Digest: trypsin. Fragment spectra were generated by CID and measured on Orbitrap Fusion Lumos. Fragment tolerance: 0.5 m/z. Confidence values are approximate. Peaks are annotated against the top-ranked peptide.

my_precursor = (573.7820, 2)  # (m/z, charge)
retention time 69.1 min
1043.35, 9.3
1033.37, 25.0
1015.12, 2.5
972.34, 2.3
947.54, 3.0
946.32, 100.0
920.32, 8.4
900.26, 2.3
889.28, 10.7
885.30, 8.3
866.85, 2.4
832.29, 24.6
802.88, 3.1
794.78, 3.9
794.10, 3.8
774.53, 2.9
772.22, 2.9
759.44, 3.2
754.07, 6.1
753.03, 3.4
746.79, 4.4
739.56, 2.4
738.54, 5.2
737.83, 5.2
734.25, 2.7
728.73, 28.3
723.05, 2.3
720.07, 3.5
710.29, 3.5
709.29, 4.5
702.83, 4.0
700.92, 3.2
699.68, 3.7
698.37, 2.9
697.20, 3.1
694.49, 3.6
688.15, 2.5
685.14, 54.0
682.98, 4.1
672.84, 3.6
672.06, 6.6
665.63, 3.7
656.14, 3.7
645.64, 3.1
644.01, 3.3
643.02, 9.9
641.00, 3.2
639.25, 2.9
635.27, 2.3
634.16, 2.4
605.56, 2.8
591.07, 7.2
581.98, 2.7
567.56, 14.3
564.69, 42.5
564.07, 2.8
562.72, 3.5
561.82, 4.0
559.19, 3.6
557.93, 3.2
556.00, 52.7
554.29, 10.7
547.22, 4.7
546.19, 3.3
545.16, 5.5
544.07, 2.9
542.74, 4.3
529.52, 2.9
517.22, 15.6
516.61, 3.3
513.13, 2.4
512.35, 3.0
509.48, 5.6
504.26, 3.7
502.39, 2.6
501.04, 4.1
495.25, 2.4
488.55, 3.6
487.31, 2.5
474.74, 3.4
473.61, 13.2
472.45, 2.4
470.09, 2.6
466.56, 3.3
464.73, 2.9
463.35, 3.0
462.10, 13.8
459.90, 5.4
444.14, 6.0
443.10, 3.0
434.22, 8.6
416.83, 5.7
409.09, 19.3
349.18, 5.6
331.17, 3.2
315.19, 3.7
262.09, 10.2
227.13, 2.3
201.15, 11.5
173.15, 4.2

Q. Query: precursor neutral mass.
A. 1145.549 Da, i.e. (m/z − 1.00728) × 2.

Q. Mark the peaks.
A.
946.32 y8
685.14 y5
556.00 y4
564.69 parent-18^2+
1033.37 y9
832.29 y6
409.09 y3
517.22 y9^2+
462.10 b5
473.61 y8^2+
201.15 b2
889.28 y7
262.09 y2
885.30 b8
591.07 b6
444.14 b5-18
972.34 b9

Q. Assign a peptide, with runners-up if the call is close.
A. {"LSGGFEFFSR": "99%"}

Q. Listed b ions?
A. b2, b5, b6, b8 and b9.

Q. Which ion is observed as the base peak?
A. The peak at m/z 946.32 belongs to y8, i.e. the last 8 residues (GGFEFFSR), charge 1+.

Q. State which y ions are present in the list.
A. y2, y3, y4, y5, y6, y7, y8 and y9.